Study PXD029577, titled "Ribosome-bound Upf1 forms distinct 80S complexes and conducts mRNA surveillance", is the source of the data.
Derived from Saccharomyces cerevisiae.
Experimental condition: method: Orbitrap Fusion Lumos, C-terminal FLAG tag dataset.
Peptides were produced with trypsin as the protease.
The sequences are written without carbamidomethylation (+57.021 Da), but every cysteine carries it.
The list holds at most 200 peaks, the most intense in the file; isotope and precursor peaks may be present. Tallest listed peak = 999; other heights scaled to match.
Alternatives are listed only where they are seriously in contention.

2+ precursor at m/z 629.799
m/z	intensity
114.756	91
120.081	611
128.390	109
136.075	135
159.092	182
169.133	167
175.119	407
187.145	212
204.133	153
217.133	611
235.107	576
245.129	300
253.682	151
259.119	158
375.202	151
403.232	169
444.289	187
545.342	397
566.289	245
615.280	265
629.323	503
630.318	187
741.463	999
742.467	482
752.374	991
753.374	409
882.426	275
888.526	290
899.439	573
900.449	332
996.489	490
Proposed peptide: DFPFWYLDR
Confidence: 99%
Modified residues: none
Elemental formula: C63H79N13O15
Matched intensity: 58%
Backbone bonds with an ion: 6 of 8
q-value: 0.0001
Protein: ARF guanine-nucleotide exchange factor 2 (GEA2, P39993)
Position in protein: 738-746
Observed mass: 1257.583 Da
Residues the ladder does not order: D1-F2, L7-D8
Peak identities: 175.119 -> y1; 403.232 -> y3; 566.289 -> y4; 752.374 -> y5; 899.439 -> y6; 996.489 -> y7; 882.426 -> y6-17; 235.107 -> a2; 217.133 -> internal-FP-28; 245.129 -> internal-FP; 120.081 -> Imm-F; 136.075 -> Imm-Y; 159.092 -> Imm-W; 753.374 -> y5 iso1; 900.449 -> y6 iso1